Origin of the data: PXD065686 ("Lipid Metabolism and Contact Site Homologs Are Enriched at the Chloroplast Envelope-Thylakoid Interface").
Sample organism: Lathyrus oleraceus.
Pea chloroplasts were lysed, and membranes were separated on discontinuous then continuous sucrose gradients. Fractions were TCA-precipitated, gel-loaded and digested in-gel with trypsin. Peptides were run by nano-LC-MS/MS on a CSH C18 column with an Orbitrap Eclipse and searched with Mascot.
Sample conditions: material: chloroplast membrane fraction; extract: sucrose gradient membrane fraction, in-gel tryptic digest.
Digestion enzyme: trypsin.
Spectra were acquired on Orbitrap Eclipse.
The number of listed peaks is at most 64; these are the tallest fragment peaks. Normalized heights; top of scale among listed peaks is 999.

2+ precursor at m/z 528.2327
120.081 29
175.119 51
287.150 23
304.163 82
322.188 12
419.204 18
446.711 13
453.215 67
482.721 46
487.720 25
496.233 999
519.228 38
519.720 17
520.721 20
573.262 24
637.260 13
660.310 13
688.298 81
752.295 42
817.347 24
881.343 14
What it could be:
1. FRDGM[Oxidation]EER - 90%
PTMs: oxidation on M5; Theoretical neutral mass: 1054.4502 Da; Mass error: +0.6 ppm; Backbone bonds with an ion: 3 of 7; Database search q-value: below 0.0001; Species: Pisum sativum; Order not fixed by the main ion series: F1-D3, G4-E6
Marked peaks:
120.081 29 immonium F
175.119 51 y1
287.150 23 b2-NH3
304.163 82 y2
322.188 12 none
419.204 18 b3
446.711 13 none
453.215 67 none
482.721 46 none
487.720 25 none
496.233 999 prec-CH4SO^2+
519.228 38 prec-H2O^2+
519.720 17 prec-NH3^2+
520.721 20 none
573.262 24 y5-CH4SO
637.260 13 y5
660.310 13 none
688.298 81 none
752.295 42 b6
817.347 24 b7-CH4SO
881.343 14 b7